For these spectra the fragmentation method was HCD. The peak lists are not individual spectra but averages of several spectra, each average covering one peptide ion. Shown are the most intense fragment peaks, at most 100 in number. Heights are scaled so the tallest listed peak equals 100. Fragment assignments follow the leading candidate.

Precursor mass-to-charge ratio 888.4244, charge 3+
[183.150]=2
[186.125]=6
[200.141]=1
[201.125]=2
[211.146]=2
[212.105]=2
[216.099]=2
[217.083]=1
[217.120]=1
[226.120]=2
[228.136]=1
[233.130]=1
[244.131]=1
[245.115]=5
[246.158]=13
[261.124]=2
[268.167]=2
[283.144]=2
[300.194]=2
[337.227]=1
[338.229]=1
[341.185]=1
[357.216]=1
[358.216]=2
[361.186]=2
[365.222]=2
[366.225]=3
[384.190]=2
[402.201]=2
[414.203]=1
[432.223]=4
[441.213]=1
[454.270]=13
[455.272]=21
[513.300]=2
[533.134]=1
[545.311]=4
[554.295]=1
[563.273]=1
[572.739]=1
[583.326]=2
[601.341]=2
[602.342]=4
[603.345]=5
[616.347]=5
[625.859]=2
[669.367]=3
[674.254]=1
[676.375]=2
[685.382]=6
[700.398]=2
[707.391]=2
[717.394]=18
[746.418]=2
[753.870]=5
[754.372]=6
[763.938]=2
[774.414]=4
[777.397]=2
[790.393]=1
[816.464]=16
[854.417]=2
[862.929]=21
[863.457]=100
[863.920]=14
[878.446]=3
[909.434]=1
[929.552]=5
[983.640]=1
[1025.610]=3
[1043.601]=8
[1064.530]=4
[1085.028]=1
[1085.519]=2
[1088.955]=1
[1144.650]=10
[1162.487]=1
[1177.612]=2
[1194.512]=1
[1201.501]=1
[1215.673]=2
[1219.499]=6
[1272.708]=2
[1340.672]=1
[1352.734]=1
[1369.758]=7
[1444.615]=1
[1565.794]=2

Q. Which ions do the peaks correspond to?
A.
| m/z | ion |
|---|---|
| 246.16 | y2 +AR |
| 361.19 | y3 +D |
| 432.22 | y4 +A |
| 545.31 | y5 +I |
| 616.35 | y6 +A |
| 717.39 | y7 +T |
| 816.46 | y8 +V |
| 929.55 | y9 +L |
| 1043.60 | y10 +N |
| 1144.65 | y11 +T |
| 1215.67 | y12 +A |
| 1272.71 | y13 +G |
| 1369.76 | y14 +P |
| 685.38 | y14++ |
| 217.08 | b2 +TD |
| 402.20 | b4 +GK |
| 669.37 | b7 +PAV |
| 513.30 | y10-H2O++ |
| 1352.73 | y14-NH3 |
| 676.38 | y14-H2O++ |
| 384.19 | b4-H2O |
| 754.37 | b8-H2O |
| 1219.50 | b12-H2O |
| 212.11 | int GPG |
| 226.12 | int PGA |
| 268.17 | int PAV |
| 283.14 | int GPGA |
| 357.22 | int TAIA |
| 441.21 | int PGATN |
| 554.30 | int PGATNL |

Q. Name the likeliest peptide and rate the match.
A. TDGKPAVCM[Oxidation]AC[Carbamidomethyl]SGPGATNLVTAIADAR, 99%

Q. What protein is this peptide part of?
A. Acetolactate synthase isozyme 1 large subunit (ilvB, P08142), residues 73 to 99.

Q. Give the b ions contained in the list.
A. b2, b4 and b7.